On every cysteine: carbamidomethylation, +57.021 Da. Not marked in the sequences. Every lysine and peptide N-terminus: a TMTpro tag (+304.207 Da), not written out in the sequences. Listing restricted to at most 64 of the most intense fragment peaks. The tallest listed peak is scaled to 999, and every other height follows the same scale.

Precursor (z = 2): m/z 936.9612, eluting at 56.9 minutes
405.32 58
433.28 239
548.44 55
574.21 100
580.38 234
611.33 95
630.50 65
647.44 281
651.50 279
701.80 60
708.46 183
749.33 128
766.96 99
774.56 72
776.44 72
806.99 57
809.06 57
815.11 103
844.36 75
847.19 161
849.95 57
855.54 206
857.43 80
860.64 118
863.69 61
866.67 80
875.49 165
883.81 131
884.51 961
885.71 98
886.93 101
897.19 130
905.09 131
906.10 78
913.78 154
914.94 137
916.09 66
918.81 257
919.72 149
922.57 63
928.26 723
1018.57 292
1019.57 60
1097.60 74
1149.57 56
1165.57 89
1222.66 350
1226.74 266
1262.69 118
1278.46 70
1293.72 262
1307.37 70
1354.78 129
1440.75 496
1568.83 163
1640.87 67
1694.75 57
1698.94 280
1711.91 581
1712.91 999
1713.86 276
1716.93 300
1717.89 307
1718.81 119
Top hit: QFAGFGNAEQTNER
Probability: 99%
Modified residues: only the fixed ones | Chemical formula: C74[13C]7H122N22[15N]2O27 | Precursor error: -0.4 ppm | Bonds covered: 9 of 13
Interpreted peaks:
405.32 a1+
433.28 b1+
580.38 b2+
630.50 y5-NH3+
647.44 y5+
651.50 b3+
708.46 b4+
776.44 y6+
855.54 b5+
884.51 a6+
928.26 precursor-H2O++
1018.57 y9+
1019.57 y9+ 13C
1097.60 b8+
1165.57 y10+
1222.66 y11+
1226.74 b9+
1293.72 y12+
1354.78 b10+
1440.75 y13+
1698.94 b13+

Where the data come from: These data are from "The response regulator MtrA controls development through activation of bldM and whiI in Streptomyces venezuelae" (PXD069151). This sample is of Streptomyces venezuelae origin. Recorded for this sample: strain: NRRL B-65442; material: mycelium from agar colonies; time: 5 days; mixed channels: wild type and mtrA deletion, each on MYM agar and R2YE agar; genome: NZ_CP018074.1. Cleavage enzyme: trypsin. Setup: Orbitrap Eclipse, CID. Fragment tolerance: 0.5 m/z.